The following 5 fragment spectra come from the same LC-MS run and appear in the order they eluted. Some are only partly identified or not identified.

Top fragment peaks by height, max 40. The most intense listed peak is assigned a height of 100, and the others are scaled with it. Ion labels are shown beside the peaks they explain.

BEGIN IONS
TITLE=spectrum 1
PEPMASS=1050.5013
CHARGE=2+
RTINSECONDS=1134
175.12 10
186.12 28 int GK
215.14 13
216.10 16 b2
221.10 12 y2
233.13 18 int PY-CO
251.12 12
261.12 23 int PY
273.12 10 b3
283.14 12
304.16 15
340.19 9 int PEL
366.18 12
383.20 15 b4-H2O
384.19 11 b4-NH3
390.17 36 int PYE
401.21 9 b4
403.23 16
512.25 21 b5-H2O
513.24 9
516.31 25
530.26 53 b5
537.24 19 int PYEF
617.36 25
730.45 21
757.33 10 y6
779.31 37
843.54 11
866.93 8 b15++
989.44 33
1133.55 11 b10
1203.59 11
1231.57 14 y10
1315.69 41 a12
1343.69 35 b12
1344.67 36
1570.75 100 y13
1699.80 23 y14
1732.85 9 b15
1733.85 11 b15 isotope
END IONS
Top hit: TNGKEPELLEPIPYEFMA plus a sodium ion in place of a proton (+21.982 Da), site not determined
Confidence: 90%

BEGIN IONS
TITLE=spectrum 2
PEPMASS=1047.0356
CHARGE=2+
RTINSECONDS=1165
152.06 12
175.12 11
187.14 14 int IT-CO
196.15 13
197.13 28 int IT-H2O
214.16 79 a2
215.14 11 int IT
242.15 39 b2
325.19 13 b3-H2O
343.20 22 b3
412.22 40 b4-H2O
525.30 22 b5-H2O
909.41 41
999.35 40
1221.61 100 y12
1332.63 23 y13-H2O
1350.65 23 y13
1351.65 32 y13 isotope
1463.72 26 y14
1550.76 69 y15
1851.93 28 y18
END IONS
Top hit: QITSISIEPGVEVEVTIADA and a sodium ion in place of a proton (+21.982 Da), position not fixed by the fragments
Confidence: 40%

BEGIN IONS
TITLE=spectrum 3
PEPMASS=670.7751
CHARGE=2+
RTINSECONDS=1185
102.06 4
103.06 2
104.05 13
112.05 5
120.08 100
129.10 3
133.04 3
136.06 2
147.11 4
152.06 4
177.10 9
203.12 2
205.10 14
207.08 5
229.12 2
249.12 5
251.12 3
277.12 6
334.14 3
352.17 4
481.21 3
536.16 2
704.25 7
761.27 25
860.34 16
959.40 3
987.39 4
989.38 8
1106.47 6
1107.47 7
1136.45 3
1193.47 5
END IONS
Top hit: unassigned

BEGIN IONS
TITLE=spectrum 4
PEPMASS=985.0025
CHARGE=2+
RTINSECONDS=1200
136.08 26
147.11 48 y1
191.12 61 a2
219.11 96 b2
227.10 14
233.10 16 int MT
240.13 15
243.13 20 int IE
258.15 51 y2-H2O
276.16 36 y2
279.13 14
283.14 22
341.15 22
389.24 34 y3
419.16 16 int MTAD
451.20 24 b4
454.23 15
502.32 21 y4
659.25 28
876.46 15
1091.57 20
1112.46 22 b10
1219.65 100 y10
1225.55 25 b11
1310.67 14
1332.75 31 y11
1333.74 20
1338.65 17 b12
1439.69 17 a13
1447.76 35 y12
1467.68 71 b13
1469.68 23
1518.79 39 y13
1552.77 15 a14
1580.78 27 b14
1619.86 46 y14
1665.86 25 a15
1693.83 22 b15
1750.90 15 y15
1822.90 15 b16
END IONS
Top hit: AFMTADLPNELIELLEK plus a sodium ion in place of a proton (+21.982 Da), site not determined
Confidence: 90%

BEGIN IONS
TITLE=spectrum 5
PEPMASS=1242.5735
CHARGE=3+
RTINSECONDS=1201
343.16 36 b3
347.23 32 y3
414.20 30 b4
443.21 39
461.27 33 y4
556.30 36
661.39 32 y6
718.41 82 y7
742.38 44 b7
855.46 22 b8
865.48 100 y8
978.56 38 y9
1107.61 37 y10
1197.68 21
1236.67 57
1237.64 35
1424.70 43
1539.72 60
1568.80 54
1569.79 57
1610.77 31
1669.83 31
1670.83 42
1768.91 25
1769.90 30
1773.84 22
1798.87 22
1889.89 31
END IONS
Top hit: NIDASQLLDDGNGENYVDYADGM(+15.99)EEIFGSLNSLK with an M+3 precursor
Confidence: 70%
Also possible: NIDASQLLDDGN(+0.98)GENYVDYADGM(+15.99)EEIFGSLNSLK with an M+2 precursor [15%]
The extra dalton could be deamidation or an isotope peak.

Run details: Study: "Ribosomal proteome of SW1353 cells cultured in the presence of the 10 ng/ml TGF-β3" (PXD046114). Species of origin: Homo sapiens. Recorded for this sample: strain: SW1353; material: isolated ribosomes (cytoplasmic fraction); treatment: TGF-beta3; dose: 10 ng/ml; time: 3 days; medium: DMEM high glucose with 10% fetal calf serum; extract: sucrose cushion ribosome pellet. The protein sample was treated with trypsin for digestion. MS instrument: Q Exactive HF.